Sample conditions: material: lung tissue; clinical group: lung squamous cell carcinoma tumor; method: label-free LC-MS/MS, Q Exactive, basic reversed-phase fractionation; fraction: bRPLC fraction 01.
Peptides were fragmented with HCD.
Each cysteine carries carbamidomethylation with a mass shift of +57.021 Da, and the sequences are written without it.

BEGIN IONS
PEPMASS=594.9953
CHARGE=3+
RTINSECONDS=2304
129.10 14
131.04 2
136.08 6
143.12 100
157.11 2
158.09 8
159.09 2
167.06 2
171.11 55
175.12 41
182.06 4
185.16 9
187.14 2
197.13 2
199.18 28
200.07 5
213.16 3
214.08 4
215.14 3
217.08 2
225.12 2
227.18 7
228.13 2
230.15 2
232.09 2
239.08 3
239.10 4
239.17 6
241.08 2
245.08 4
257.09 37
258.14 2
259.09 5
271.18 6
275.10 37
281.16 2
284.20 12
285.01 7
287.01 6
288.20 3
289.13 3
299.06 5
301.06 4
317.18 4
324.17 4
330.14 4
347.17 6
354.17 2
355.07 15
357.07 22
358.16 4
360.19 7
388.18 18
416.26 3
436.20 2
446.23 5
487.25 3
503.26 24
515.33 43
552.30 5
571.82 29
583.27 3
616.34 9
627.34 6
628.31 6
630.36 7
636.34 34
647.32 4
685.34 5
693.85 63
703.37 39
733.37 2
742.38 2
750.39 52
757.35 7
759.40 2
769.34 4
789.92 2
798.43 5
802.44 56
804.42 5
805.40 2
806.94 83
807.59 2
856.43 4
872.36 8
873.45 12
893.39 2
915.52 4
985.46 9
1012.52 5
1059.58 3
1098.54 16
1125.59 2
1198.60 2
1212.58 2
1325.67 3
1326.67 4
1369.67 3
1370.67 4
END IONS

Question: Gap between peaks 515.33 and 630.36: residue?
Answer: The difference is 115.03, which corresponds to aspartate (D), residue mass 115.03.

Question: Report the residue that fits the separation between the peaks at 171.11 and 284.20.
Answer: The gap comes to 113.09. The residue that fits is leucine or isoleucine (L/I), residue mass 113.08.

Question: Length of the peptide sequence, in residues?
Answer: 15 residues in total.

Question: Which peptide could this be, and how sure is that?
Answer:
#1 AVLIDELRNEDVQLR (prob. 99%)

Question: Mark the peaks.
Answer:
175.12: y1 +R
288.20: y2 +L
416.26: y3 +Q
515.33: y4 +V
630.36: y5 +D
759.40: y6 +E
873.45: y7 +N
571.82: y9++ +LR
636.34: y10++ +E
693.85: y11++ +D
750.39: y12++ +I
806.94: y13++ +L
171.11: b2 +AV
284.20: b3 +L
157.11: y1-H2O
158.09: y1-NH3
271.18: y2-NH3
1012.52: y8-NH3
627.34: y10-H2O++
1369.67: y11-NH3
685.34: y11-NH3++
798.43: y13-NH3++
143.12: a2
185.16: int. VL-CO
199.18: int. LI-CO
213.16: int. VL
217.08: int. DE-CO
227.18: int. LI
228.13: int. VQ
245.08: int. DE
358.16: int. IDE
1370.67: y11-NH3 isotope